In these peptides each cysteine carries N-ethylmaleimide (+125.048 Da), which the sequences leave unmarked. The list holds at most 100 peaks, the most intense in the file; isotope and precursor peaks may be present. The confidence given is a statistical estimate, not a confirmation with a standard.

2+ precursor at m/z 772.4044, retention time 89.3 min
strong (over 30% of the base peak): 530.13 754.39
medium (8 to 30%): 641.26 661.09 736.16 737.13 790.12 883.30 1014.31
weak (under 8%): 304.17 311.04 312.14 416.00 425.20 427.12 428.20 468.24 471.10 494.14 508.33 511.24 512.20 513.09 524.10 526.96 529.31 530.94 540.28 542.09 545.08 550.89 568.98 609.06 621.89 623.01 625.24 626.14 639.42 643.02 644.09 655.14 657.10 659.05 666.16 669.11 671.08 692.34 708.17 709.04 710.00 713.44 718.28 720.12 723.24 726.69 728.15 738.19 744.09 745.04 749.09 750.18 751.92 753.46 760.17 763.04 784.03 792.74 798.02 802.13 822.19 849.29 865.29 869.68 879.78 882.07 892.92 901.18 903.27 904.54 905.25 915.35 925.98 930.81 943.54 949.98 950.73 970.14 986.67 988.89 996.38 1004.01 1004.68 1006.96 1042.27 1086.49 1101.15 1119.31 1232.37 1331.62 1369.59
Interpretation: LVVLDTIEMPEER
Confidence: secure
Modified residues: none; Mass error: -1.4 ppm; Intensity explained: 64%; Bond coverage: 8 of 12; Observed mass: 1542.794 Da; Residues the ladder does not order: L1-V2, P10-R13
Fragment matches: b7 (754.39) | y4 (530.13) | y6 (790.12) | y5 (661.09) | b9 (1014.31) | b7-H2O (736.16) | b8 (883.30) | b6 (641.26) | y7 (903.27) | y9 (1119.31) | b9-H2O (996.38) | b5 (540.28) | b8-H2O (865.29) | y11++ (666.16) | y10 (1232.37) | b4 (425.20) | y5-NH3 (644.09) | y11 (1331.62) | y4 isotope (530.94)

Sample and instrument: Proteolysis: trypsin. Run on Orbitrap Fusion Lumos, fragmented with CID. Expect fragment mass errors of up to 0.5 m/z.